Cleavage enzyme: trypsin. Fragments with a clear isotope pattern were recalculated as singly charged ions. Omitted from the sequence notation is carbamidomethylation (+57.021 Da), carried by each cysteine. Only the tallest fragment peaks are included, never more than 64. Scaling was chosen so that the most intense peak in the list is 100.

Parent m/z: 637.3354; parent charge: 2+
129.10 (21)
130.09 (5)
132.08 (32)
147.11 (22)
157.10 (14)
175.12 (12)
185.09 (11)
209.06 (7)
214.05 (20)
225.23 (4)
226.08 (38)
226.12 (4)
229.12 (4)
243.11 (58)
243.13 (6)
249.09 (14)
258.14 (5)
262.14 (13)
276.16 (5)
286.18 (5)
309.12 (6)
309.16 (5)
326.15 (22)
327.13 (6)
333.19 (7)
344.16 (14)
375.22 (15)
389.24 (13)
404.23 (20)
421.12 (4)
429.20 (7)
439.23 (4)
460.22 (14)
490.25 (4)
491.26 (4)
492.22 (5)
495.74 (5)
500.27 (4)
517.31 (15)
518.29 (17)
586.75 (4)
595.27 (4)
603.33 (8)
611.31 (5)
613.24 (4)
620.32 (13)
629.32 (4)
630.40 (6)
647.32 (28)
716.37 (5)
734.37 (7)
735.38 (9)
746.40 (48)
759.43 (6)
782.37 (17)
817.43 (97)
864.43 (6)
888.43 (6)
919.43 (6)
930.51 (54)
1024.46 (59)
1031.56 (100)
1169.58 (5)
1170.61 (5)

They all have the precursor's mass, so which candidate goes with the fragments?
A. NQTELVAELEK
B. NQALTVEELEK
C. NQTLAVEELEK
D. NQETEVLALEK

C
How many b and y ions does each candidate match? 8 for A, 8 for B, 11 for C and 5 for D.

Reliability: firm, 99%
Fragment ions: 1031.56 (y9) | 817.43 (y7) | 243.11 (b2) | 930.51 (y8) | 746.40 (y6) | 226.08 (b2-NH3) | 647.32 (y5) | 147.11 (y1) | 326.15 (b3-H2O) | 129.10 (y1-H2O) | 518.29 (y4) | 344.16 (b3) | 389.24 (y3) | 429.20 (internal AVEE) | 327.13 (b3-NH3) | 243.13 (internal EL) | 130.09 (y1-NH3) | 286.18 (internal TLA) | 276.16 (y2) | 258.14 (y2-H2O) | 500.27 (y4-H2O) | 629.32 (y5-H2O) | 439.23 (b4-H2O) | 229.12 (internal VE)